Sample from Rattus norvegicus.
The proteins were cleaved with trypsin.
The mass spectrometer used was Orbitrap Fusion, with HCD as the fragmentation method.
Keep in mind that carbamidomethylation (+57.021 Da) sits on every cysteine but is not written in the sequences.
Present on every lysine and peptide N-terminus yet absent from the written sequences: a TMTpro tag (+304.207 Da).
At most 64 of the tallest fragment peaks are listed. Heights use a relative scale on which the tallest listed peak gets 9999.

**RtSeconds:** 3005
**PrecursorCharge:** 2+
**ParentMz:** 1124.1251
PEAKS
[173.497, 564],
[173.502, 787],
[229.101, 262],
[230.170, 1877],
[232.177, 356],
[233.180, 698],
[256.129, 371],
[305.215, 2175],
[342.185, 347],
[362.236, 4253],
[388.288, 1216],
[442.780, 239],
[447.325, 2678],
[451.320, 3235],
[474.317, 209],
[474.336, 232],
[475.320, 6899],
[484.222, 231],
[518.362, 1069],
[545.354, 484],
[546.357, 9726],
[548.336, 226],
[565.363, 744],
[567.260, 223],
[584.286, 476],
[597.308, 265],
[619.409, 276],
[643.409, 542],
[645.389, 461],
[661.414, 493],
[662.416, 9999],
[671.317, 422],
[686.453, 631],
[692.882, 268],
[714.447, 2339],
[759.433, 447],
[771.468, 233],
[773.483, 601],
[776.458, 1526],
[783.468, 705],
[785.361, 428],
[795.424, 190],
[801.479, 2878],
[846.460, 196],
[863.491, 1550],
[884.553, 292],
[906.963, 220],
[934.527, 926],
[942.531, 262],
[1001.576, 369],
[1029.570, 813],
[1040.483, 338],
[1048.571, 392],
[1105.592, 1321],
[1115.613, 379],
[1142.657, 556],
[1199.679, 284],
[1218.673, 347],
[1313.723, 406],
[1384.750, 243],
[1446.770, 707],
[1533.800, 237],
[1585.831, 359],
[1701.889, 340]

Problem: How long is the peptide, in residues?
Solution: 17 residues long.

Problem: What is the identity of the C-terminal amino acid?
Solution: K = lysine.

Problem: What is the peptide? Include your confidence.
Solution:
  GIAPASPMLGNASNPNK, probability 99%

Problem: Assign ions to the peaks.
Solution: 451.320 y1, 565.363 y2, 662.416 y3, 776.458 y4, 863.491 y5, 934.527 y6, 1048.571 y7, 1105.592 y8, 1218.673 y9, 1446.770 y11, 1533.800 y12, 1701.889 y14, 362.236 b1, 475.320 b2, 546.357 b3, 643.409 b4, 714.447 b5, 801.479 b6, 1029.570 b8, 1142.657 b9, 1199.679 b10, 1313.723 b11, 1384.750 b12, 1585.831 b14, 548.336 y2-NH3, 645.389 y3-NH3, 759.433 y4-NH3, 846.460 y5-NH3, 783.468 b6-H2O, 447.325 a2, 518.362 a3, 686.453 a5, 773.483 a6, 1001.576 a8, 1115.613 p-NH3++, 229.101 PM internal, 256.129 PAS internal, 342.185 PML internal, 484.222 PASPM internal, 584.286 PMLGNA internal, 597.308 PASPML internal, 305.215 cleaved tag